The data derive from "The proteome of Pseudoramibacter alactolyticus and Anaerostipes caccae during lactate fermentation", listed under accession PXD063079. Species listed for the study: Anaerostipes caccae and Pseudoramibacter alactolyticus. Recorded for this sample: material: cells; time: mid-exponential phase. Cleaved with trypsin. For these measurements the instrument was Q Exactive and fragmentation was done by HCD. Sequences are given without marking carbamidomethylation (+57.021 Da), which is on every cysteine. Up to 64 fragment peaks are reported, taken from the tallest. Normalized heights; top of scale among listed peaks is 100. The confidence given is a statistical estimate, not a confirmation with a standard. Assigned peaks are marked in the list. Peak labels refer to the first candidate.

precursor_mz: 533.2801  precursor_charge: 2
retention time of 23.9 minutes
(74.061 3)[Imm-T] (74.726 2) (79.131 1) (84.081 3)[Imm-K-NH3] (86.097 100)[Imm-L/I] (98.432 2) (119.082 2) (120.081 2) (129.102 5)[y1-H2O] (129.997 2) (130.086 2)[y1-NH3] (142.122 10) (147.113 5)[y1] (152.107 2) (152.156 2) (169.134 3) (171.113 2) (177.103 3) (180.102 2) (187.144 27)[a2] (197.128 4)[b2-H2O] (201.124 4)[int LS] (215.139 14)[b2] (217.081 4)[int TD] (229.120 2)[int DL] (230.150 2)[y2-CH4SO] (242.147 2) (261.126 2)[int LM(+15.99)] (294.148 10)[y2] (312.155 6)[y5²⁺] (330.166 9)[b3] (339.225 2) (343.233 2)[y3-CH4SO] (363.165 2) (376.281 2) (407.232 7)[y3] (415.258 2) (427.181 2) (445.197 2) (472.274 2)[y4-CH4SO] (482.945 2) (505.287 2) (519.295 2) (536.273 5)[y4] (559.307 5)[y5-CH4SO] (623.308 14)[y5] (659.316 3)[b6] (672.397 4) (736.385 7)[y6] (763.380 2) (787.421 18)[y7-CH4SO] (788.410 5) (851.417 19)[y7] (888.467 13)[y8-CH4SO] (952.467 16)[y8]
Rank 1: ITDLSELM(+15.99)K (confidence 99%)
Modifications: oxidation on M8 | Formula: C45H80N10O17S | Calculated monoisotopic mass: 1064.5424 Da | Precursor error: +3.1 ppm | Cleavages seen: 8 of 8 | Measured neutral mass: 1064.546 Da